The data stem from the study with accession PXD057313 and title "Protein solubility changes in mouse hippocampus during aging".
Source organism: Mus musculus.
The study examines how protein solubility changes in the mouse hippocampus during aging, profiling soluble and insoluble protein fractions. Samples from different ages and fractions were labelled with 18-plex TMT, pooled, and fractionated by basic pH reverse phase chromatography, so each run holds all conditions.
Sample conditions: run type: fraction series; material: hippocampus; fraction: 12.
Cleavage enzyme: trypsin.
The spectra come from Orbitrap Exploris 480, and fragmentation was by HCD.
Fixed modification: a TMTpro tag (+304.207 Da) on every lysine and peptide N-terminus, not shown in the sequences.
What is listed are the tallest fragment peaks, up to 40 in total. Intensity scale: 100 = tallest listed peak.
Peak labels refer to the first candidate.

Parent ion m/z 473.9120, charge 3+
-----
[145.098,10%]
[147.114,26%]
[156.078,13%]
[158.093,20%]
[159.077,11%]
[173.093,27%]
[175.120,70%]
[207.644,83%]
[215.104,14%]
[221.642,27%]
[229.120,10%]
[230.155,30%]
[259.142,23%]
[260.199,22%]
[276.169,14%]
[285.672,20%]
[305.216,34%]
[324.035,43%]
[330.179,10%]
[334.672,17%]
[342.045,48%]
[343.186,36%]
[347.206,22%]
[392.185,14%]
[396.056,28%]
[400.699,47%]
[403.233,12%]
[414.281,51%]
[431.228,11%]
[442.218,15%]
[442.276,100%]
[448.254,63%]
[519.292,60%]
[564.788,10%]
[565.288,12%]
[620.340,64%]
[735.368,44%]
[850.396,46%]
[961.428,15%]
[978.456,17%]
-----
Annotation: {"175.120": "y1", "276.169": "y2", "347.206": "y3", "448.254": "y4", "519.292": "y5", "620.340": "y6", "735.368": "y7", "850.396": "y8", "978.456": "y9", "442.276": "b1", "221.642": "b1²⁺", "285.672": "b2²⁺", "343.186": "b3²⁺", "400.699": "b4²⁺", "158.093": "y1-NH3", "259.142": "y2-NH3", "330.179": "y3-NH3", "431.228": "y4-NH3", "961.428": "y9-NH3", "334.672": "b3-NH3²⁺", "392.185": "b4-NH3²⁺", "442.218": "b5-H2O²⁺", "414.281": "a1", "145.098": "internal-TA-CO", "173.093": "internal-TA", "305.216": "cleaved tag"}
Top hit: HQDDTATATR
Match probability: 99%
PTMs: only the fixed ones | Chemical formula: C51[13C]7H95N17[15N]2O22 | Precursor error: +4.7 ppm | Intensity explained: 71% | Bonds covered: 9 of 9 | Protein match: Coiled-coil and C2 domain-containing protein 1A (Cc2d1a, Q8K1A6) | Residues: 269-278 | Protein's organism: Mus musculus | Observed mass: 1418.714 Da | Residues whose order the peaks leave open: none